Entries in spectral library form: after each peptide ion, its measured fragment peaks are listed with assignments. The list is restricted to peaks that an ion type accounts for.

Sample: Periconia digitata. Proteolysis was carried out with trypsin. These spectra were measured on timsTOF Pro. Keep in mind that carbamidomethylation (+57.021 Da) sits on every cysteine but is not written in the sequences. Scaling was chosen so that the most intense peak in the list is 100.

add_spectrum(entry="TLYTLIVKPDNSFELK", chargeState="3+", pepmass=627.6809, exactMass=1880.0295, msms=[(187.141, 1, "a_2"), (475.227, 4, "y_8(2+)"), (501.947, 1, "y_13(3+)"), (588.817, 3, "y_10(2+)"), (621.679, 4, "p-H2O(3+)"), (645.355, 9, "y_11(2+)"), (737.373, 2, "y_6"), (890.509, 3, "y_15(2+)"), (949.464, 11, "y_8"), (1077.570, 6, "y_9"), (1176.626, 2, "y_10"), (1402.774, 21, "y_12"), (1503.828, 38, "y_13"), (1666.897, 100, "y_14")])
Confidence: 99%

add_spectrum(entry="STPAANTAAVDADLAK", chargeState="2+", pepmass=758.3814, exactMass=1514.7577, msms=[(410.199, 2, "b_5-H2O"), (632.317, 4, "y_6"), (655.337, 3, "y_14-H2O(2+)"), (731.389, 2, "y_7"), (802.426, 5, "y_8"), (873.463, 7, "y_9"), (974.509, 3, "y_10"), (1088.553, 8, "y_11"), (1159.591, 4, "y_12"), (1310.652, 7, "y_14-NH3"), (1327.683, 100, "y_14")])
Confidence: 99%

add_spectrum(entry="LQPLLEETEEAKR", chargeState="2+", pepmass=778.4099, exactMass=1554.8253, msms=[(242.147, 2, "b_2"), (452.292, 2, "b_4"), (694.404, 1, "b_6"), (733.382, 5, "y_6"), (862.425, 4, "y_7"), (991.461, 4, "y_8"), (1104.552, 2, "y_9"), (1314.680, 90, "y_11"), (1425.705, 2, "y_12-NH3"), (1442.758, 3, "y_12"), (1555.822, 100, "p")])
Confidence: 99%